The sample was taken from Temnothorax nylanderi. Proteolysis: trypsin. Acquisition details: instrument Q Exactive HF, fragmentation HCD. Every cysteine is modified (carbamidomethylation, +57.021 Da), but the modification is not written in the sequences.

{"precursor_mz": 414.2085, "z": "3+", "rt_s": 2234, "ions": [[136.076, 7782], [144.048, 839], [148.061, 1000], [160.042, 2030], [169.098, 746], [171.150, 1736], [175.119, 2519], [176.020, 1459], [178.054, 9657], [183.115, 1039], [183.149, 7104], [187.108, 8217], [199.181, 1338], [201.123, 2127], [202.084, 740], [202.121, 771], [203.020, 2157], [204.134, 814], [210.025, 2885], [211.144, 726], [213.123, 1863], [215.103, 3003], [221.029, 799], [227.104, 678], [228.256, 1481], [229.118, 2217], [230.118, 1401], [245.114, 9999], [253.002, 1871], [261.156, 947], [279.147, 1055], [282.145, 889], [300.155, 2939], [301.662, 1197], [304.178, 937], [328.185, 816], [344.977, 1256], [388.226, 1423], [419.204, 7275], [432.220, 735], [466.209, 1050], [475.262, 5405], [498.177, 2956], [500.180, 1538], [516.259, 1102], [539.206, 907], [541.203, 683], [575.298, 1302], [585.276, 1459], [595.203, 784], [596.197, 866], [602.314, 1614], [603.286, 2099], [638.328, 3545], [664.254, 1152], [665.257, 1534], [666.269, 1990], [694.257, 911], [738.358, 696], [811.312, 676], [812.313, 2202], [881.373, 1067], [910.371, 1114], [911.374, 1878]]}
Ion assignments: y1 +R 175.119, y3 +NV 388.226, y4 +S 475.262, y5 +Y 638.328, b2 +RF 304.178, b3 +D 419.204, b4 +P 516.259, b5 +S 603.286, b5-18 585.276, a5 575.298, immonium Y 136.076
Best hit: RFDPSYSNVR
Conf.: 99%
Mods: none
Precursor error: +3.2 ppm
Explained intensity: 25%
Bond coverage: 7 of 9
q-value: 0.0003
Neutral mass: 1239.604 Da
Order not fixed by the main ion series: R1-F2, N8-V9